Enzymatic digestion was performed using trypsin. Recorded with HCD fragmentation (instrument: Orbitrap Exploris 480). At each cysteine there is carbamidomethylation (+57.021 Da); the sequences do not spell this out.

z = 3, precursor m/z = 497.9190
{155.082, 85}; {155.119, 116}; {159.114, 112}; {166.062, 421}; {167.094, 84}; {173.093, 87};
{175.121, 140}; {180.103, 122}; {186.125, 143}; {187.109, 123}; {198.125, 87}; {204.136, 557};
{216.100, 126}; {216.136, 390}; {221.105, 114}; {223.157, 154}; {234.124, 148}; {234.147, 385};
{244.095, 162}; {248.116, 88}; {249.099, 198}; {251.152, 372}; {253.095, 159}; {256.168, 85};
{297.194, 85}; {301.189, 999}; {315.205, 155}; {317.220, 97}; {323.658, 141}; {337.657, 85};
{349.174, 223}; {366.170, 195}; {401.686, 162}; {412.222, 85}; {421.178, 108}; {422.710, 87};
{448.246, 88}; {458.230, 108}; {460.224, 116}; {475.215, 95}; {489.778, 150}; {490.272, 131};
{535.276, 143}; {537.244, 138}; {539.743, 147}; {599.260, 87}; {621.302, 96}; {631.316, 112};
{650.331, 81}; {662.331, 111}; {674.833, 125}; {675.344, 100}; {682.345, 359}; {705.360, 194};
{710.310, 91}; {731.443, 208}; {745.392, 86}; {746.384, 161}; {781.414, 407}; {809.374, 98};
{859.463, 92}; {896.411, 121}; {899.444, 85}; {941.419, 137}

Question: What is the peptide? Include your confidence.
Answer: IHDQVGHGAFEPGK (confidence 99%)

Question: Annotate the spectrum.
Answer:
  301.189 y3
  204.136 y2
  251.152 b2
  705.360 y7
  223.157 a2
  186.125 y2-H2O
  187.109 y2-NH3
  460.224 y13+++
  631.316 y6-NH3
  458.230 b9++
  621.302 y12++
  422.710 b8++
  899.444 y9
  412.222 y4-H2O
  650.331 b6